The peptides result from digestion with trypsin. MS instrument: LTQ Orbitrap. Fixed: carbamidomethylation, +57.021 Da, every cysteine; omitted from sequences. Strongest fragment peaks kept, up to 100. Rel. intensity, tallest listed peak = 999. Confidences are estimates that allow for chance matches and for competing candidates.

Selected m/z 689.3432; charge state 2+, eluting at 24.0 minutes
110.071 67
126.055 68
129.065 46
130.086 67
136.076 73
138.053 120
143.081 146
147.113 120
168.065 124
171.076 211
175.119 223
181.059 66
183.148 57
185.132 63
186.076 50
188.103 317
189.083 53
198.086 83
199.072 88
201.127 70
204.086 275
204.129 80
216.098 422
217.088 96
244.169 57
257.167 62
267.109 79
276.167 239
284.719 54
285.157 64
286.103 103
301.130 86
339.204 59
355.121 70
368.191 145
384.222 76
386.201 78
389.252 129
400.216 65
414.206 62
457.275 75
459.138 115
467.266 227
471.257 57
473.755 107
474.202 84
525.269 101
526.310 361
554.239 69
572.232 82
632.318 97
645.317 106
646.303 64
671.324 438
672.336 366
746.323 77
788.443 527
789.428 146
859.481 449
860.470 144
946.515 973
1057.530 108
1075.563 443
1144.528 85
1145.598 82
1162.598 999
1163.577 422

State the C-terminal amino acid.
R, that is, arginine.

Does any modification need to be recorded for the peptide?
Nope.

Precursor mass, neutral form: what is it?
1376.672 Da, found by subtracting 1.00728 from the m/z and multiplying the difference by 2.

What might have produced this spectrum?
NTSESAVYHLTR (99%)

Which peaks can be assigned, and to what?
Imm-H (110.071), Imm-Y (136.076), y1+ (175.119), a2+ (188.103), b2-H2O+ (198.086), b2-NH3+ (199.072), b2+ (216.098), y2+ (276.167), b3-NH3+ (286.103), int. YH (301.130), y3+ (389.252), y8++ (473.755), y4+ (526.310), b6-H2O+ (572.232), y11++ (632.318), y6+ (788.443), y7+ (859.481), y8+ (946.515), y9-H2O+ (1057.530), y9+ (1075.563), y10+ (1162.598)

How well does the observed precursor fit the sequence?
The calculated m/z is 689.3415, so the error is +2.5 ppm.

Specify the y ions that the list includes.
y1, y2, y3, y4, y6, y7, y8, y9, y10 and y11.

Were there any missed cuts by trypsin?
Count: 0.

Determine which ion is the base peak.
The annotation at m/z 1162.598 is y10+, which stands for the last 10 residues (SESAVYHLTR), charge 1+.